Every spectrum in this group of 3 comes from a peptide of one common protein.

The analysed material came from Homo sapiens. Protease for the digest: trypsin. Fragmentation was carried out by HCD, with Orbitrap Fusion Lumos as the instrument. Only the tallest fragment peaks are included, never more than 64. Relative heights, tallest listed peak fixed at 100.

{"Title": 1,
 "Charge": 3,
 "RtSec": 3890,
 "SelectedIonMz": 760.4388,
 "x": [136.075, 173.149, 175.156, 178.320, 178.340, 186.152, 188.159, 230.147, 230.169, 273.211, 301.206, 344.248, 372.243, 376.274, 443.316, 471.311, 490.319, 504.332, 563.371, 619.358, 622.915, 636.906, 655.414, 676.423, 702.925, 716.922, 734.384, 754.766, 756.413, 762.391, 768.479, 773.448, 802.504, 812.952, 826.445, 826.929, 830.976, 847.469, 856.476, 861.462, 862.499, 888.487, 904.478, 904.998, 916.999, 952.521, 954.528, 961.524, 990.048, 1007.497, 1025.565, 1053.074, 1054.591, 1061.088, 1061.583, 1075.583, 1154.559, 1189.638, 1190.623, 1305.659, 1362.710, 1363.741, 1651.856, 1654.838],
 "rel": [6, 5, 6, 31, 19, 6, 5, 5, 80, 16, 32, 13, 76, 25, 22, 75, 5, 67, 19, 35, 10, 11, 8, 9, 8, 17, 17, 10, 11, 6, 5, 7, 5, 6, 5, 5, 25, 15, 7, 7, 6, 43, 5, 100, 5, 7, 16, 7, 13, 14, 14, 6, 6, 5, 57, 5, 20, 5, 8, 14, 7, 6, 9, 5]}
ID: (+229.16)-AAVPSIK(+229.16)FC(+57.02)LDN(+0.98)GAK(+229.16) (confident)
Interpreted peaks: 904.998 (y12(2+)); 230.169 (tag ion); 372.243 (b2); 471.311 (b3); 504.332 (y3); 888.487 (b12(2+)); 619.358 (y4); 301.206 (b1); 376.274 (y1); 830.976 (b11(2+)); 443.316 (a3); 1154.559 (y8); 563.371 (b7(2+)); 734.384 (y5); 716.922 (b9(2+)); 954.528 (y13(2+)); 273.211 (a1); 847.469 (y6); 1007.497 (y7); 990.048 (y14(2+)); 344.248 (a2); 756.413 (y9(2+)); 636.906 (b8(2+)); 754.766 (precursor-17(3+)); 952.521 (b14(2+)); 856.476 (y11(2+)); 812.952 (y10(2+)); 768.479 (b6); 916.999 (b13(2+))

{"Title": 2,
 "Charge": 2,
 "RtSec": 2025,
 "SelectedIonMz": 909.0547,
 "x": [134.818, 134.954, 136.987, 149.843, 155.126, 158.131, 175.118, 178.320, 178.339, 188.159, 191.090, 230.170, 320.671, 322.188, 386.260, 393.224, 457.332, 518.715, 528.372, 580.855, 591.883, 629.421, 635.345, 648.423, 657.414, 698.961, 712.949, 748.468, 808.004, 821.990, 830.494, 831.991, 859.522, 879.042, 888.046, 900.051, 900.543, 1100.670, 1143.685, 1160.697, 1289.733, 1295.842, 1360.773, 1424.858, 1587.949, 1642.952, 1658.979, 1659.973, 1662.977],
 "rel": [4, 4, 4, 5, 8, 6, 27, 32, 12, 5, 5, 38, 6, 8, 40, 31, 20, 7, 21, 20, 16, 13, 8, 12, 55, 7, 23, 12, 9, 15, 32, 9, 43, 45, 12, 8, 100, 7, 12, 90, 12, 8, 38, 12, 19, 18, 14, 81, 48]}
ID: VK(+229.16)AEPAK(+229.16)IEAFR (confident)
Interpreted peaks: 900.543 (precursor-17(2+)); 1160.697 (y8); 657.414 (b4); 859.522 (y11(2+)); 230.170 (tag ion); 1360.773 (y10); 393.224 (y3); 175.118 (y1); 712.949 (b9(2+)); 528.372 (b3); 457.332 (b2); 580.855 (y8(2+)); 591.883 (b7(2+)); 821.990 (b11(2+)); 629.421 (a4); 648.423 (b8(2+)); 1143.685 (y8-17); 1289.733 (y9); 748.468 (b10(2+)); 900.051 (precursor-18(2+)); 635.345 (y5); 1295.842 (b8); 322.188 (y2)

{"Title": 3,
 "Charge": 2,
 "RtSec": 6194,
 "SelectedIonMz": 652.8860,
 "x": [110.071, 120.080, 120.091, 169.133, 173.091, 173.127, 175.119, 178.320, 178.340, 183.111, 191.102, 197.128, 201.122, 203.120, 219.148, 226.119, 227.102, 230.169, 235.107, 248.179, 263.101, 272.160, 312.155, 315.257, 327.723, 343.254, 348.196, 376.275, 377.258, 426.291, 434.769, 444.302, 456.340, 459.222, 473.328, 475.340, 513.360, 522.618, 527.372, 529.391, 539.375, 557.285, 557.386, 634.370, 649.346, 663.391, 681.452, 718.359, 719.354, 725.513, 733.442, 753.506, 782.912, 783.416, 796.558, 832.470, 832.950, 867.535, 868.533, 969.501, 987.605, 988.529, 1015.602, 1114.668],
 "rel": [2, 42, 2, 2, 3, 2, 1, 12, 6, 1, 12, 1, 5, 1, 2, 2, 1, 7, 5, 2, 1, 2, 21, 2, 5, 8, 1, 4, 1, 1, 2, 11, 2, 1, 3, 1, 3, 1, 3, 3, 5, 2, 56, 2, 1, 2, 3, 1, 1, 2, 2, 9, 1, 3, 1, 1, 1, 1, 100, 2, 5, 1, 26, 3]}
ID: (+229.16)-ITLPVDFVTA (confident)
Interpreted peaks: 868.533 (b6); 557.386 (b3); 120.080 (immonium F); 1015.602 (b7); 312.155 (internal-PVD); 191.102 (y2); 444.302 (b2); 753.506 (b5); 343.254 (b1); 230.169 (tag ion); 201.122 (internal-VT); 539.375 (b3-18); 235.107 (internal-DF-28); 987.605 (a7); 529.391 (a3); 173.091 (y2-18); 1114.668 (b8); 173.127 (internal-VT-28); 315.257 (a1); 272.160 (y3-18); 725.513 (a5); 169.133 (internal-PV-28); 459.222 (internal-PVDF); 426.291 (b2-18); 183.111 (internal-VT-18); 263.101 (internal-DF); 197.128 (internal-PV)

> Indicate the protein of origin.
Phosphoglycerate kinase 1 (PGK1, P00558).

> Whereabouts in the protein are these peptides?
AAVPSIKFCLDNGAK (42-56), VKAEPAKIEAFR (140-151), ITLPVDFVTA (280-289).

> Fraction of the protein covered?
The sequence coverage is 37 of 417 residues, equal to 9%.